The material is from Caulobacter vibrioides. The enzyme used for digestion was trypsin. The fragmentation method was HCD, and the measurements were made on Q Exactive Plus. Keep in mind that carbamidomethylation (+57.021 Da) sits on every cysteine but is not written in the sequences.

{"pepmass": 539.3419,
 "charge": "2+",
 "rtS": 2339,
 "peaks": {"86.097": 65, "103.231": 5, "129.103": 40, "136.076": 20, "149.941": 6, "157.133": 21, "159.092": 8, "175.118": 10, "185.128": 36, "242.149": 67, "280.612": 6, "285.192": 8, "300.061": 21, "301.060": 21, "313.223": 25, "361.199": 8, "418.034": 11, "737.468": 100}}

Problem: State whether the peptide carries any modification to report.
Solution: Negative.

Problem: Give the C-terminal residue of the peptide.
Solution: It is arginine (R).

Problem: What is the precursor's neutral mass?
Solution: 1076.669 Da, which is the difference m/z − 1.00728 multiplied by 2.

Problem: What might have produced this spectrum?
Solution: LAGVPAPVVVR (99%)

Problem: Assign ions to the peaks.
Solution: immonium L/I = 86.097, a2 = 157.133, y1 = 175.118, b2 = 185.128, b3 = 242.149, y5(2+) = 285.192, y7 = 737.468

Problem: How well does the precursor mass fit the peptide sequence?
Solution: By calculation the m/z is 539.3426, which means an error of -1.3 ppm.

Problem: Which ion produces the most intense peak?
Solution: m/z 737.468 corresponds to y7, i.e. the last 7 residues (PAPVVVR), charge 1+.

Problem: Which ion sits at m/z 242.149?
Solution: Identity of m/z 242.149: b3 - the first 3 residues (LAG), charge 1+.